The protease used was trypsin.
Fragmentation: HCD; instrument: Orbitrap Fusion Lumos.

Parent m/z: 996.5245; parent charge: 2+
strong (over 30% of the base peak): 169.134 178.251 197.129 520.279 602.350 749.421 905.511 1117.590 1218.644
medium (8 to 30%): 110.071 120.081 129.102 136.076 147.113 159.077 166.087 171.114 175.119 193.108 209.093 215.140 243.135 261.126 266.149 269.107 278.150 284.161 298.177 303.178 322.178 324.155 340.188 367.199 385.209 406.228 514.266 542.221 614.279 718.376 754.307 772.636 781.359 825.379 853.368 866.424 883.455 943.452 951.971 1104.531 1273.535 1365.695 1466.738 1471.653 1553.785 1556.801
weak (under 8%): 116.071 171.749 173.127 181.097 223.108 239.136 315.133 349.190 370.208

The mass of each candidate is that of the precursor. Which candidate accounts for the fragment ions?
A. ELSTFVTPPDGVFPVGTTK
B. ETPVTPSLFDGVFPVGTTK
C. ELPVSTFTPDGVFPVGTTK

C (ELPVSTFTPDGVFPVGTTK). The b and y ion matches total 7 for A, 5 for B and 12 for C.

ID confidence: 99%
Peaks accounted for:
120.081: imm. F
129.102: y(1)-H2O
147.113: y(1)
215.140: a(2)
243.135: b(2)
266.149: int PVS-H2O
284.161: int PVS
322.178: b(3)-H2O
340.188: b(3)
385.209: int PVST
406.228: y(4)
602.350: y(6)
749.421: y(7)
905.511: y(9)
1117.590: y(11)
1218.644: y(12)
1365.695: y(13)
1466.738: y(14)
1553.785: y(15)